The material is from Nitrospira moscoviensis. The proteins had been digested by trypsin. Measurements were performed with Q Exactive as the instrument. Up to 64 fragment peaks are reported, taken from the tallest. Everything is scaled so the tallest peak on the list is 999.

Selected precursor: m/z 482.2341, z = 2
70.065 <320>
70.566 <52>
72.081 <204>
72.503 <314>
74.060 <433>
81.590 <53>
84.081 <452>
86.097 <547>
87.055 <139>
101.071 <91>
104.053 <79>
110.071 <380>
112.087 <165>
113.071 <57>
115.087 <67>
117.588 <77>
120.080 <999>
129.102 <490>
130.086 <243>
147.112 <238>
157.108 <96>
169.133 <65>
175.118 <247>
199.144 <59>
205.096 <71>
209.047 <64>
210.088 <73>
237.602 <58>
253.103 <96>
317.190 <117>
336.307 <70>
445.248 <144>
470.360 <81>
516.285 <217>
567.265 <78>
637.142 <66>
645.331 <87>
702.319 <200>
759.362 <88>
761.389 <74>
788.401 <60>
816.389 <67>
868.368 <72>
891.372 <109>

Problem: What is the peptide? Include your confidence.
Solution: FGNEAQAAR
How sure: very high, 99%

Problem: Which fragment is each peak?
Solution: 87.06 imm(N), 101.07 imm(Q), 112.09 imm(R-NH3), 120.08 imm(F), 157.11 y1-H2O, 175.12 y1, 205.10 b2, 317.19 y3, 445.25 y4, 516.29 y5, 645.33 y6, 759.36 y7, 816.39 y8